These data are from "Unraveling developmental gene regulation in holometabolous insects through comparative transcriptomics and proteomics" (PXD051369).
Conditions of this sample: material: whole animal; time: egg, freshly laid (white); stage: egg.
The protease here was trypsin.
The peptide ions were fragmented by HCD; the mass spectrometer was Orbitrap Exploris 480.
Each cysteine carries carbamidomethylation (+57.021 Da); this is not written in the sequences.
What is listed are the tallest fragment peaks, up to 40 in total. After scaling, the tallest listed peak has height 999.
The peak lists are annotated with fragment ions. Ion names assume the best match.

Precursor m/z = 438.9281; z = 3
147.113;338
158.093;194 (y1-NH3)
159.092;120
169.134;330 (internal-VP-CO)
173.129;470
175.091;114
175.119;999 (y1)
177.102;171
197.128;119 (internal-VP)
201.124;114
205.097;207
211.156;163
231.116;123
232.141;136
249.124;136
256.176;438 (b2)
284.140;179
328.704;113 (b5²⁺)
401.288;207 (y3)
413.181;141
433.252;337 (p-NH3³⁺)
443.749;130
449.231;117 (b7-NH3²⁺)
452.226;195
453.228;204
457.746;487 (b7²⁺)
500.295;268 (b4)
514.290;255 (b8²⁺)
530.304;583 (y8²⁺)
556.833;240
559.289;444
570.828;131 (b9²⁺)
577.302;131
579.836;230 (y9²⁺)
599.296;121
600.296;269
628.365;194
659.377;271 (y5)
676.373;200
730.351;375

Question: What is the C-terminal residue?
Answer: Arginine, symbol R.

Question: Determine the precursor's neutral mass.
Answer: With 1.00728 as the proton mass, (m/z − 1.00728) × 3 = 1313.762 Da.

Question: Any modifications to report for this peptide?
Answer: No.

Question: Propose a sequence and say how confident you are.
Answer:
1. RVPFREELLR, probability 99%

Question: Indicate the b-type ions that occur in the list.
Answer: b2, b4, b5, b7, b8 and b9.

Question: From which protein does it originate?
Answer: Lysosomal-associated transmembrane protein 4A (692592, A0A8R2GCJ5), residues 176 to 185.

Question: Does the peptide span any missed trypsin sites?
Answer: 2, after R1 and R5.

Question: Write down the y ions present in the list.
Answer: y1, y3, y5, y8 and y9.